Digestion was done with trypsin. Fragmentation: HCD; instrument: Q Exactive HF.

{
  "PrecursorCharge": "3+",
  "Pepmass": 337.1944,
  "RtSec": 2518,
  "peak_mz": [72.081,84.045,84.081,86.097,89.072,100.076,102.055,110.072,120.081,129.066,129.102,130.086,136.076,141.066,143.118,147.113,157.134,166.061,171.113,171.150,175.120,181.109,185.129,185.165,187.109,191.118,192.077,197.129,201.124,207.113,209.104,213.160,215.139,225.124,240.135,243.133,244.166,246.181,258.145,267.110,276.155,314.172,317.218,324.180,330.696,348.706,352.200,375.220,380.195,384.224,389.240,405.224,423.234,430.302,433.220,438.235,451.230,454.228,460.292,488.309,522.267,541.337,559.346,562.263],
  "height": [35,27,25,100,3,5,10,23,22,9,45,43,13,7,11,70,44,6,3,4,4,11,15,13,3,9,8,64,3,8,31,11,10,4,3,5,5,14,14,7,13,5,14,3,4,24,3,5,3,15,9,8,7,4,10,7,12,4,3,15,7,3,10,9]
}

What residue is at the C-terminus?
Lysine [K].

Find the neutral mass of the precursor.
First m/z − 1.00728, then × 3: 1008.561 Da.

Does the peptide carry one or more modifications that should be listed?
No, there is none to report.

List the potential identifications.
ELAHEIAVK, probability 99%

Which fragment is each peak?
147.113  y1+ +K
246.181  y2+ +V
317.218  y3+ +A
430.302  y4+ +I
559.346  y5+ +E
348.706  y6++ +H
384.224  y7++ +A
243.133  b2+ +EL
314.172  b3+ +A
451.230  b4+ +H
129.102  y1-H2O+
130.086  y1-NH3+
541.337  y5-H2O+
375.220  y7-H2O++
225.124  b2-H2O+
433.220  b4-H2O+
562.263  b5-H2O+
423.234  b8-H2O++
102.055  a1+
215.139  a2+
143.118  internal-AV-CO
157.134  internal-LA-CO
171.113  internal-AV
181.109  internal-AH-CO
185.129  internal-LA
209.104  internal-AH
267.110  internal-HE
380.195  internal-HEI
72.081  imm. V
84.045  imm. E-H2O
84.081  imm. K-NH3
86.097  imm. L/I
110.072  imm. H

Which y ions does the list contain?
y1, y2, y3, y4, y5, y6 and y7.

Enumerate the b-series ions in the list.
b2, b3 and b4.